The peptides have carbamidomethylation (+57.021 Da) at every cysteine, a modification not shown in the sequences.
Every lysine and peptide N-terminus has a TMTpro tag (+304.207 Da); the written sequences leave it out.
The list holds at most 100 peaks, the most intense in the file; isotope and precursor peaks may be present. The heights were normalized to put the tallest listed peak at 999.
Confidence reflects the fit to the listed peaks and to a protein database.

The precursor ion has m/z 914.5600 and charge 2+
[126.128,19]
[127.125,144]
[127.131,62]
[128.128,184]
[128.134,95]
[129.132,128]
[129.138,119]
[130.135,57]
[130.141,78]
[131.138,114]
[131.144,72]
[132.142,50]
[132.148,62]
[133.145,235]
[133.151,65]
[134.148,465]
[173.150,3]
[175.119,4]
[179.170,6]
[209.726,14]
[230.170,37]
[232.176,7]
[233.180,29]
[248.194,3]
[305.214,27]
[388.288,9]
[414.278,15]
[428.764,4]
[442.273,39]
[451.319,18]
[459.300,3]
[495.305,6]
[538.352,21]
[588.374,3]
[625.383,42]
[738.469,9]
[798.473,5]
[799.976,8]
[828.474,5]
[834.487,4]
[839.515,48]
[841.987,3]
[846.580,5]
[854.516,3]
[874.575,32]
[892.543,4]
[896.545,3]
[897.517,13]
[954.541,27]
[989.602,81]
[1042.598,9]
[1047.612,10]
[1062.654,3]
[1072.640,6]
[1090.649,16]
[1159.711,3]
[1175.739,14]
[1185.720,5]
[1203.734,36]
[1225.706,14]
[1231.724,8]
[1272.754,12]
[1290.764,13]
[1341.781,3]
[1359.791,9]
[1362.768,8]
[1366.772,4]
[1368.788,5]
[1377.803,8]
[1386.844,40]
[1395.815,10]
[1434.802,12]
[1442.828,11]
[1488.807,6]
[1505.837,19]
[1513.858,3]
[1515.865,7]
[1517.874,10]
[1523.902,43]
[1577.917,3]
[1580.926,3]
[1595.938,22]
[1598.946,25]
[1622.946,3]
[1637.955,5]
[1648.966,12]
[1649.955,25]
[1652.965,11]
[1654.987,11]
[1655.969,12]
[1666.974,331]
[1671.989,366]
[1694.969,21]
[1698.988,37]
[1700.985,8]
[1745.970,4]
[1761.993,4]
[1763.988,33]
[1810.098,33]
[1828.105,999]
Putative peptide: HKDTISSK - confident, 99%
Modified residues: only the fixed ones; Matched intensity: 72%; Bonds covered: 7 of 7; Source protein: Serum albumin-like (LOC103061417, A0A9F2RDU7); Location: 10-17; Stretches of unproven order: none
Peak identities: y1 at 451.319, y2 at 538.352, y3 at 625.383, y4 at 738.469, y5 at 839.515, y6 at 954.541, y7 at 1386.844, b1 at 442.273, b2 at 874.575, b3 at 989.602, b4 at 1090.649, b5 at 1203.734, b6 at 1290.764, b7 at 1377.803, b4-H2O at 1072.640, b5-H2O at 1185.720, b6-H2O at 1272.754, b7-H2O at 1359.791, a1 at 414.278, a2 at 846.580, a4 at 1062.654, a5 at 1175.739, prec at 1828.105, cleaved tag at 305.214, tag reporter at 126.128, tag reporter at 127.125, tag reporter at 127.131, tag reporter at 128.128, tag reporter at 128.134, tag reporter at 129.132, tag reporter at 129.138, tag reporter at 130.135, tag reporter at 130.141, tag reporter at 131.138, tag reporter at 131.144, tag reporter at 132.142, tag reporter at 132.148, tag reporter at 133.145, tag reporter at 133.151, tag reporter at 134.148

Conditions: Sample organism: Python bivittatus. Conditions of this sample: material: heart ventricle tissue; mixed: pooled feeding timepoints (TMT multiplex). The sample was digested using trypsin. Instrument = Q Exactive HF-X. The software merged each recognised isotope cluster into one peak at charge 1.